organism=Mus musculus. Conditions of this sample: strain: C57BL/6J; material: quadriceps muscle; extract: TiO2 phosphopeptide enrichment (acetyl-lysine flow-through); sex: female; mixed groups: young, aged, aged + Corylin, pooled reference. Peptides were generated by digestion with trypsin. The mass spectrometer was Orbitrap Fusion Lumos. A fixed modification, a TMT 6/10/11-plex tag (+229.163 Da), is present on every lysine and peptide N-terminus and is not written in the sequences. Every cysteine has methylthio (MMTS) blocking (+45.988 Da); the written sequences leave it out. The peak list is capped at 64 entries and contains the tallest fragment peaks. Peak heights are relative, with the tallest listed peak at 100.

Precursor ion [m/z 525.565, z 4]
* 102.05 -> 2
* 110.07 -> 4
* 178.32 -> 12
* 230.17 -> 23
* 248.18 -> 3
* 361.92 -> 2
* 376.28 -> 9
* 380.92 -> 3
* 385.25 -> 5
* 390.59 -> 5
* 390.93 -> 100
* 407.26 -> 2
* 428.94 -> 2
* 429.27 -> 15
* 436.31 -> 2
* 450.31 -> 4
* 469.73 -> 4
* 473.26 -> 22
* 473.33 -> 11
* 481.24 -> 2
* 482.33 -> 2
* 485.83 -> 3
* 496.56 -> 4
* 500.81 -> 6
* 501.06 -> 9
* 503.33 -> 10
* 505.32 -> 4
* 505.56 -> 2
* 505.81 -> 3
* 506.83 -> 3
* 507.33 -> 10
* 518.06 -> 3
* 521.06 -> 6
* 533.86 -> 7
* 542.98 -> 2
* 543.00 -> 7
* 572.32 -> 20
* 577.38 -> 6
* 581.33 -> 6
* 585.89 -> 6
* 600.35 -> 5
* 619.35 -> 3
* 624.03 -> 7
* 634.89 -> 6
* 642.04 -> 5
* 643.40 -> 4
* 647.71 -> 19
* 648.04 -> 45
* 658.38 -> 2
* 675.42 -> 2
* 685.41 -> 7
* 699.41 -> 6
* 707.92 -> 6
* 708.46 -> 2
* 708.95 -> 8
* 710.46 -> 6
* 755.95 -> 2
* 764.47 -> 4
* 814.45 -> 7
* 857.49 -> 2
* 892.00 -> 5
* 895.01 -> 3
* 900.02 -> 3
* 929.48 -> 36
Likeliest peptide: AGDVLEDSPKRPK
Reliability: high, 99%
Modified residues: only the fixed ones
Chemical formula: C84[13C]12H162N21[15N]3O27
Monoisotopic mass: 2098.2355 Da
Intensity explained: 59%
Bond coverage: 9 of 12
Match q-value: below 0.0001
Source protein: Hepatoma-derived growth factor (Hdgf, P51859)
Organism: Mus musculus
Fragment annotation:
Imm-E	102.05
whole tag	230.17
y5^3+	361.92
y1	376.28
y6^3+	390.93
y7^3+	429.27
b3	473.26
y2	473.33
precursor-H2O^4+	521.06
y5-NH3^2+	533.86
b11^3+	542.98
y10^3+	543.00
b4	572.32
y6-NH3^2+	577.38
y6^2+	585.89
y12^3+	600.35
y7-NH3^2+	634.89
y7^2+	643.40
b5	685.41
y8-NH3^2+	699.41
y8^2+	707.92
y9-NH3^2+	755.95
y9^2+	764.47
b6	814.45
y12^2+	900.02
b7	929.48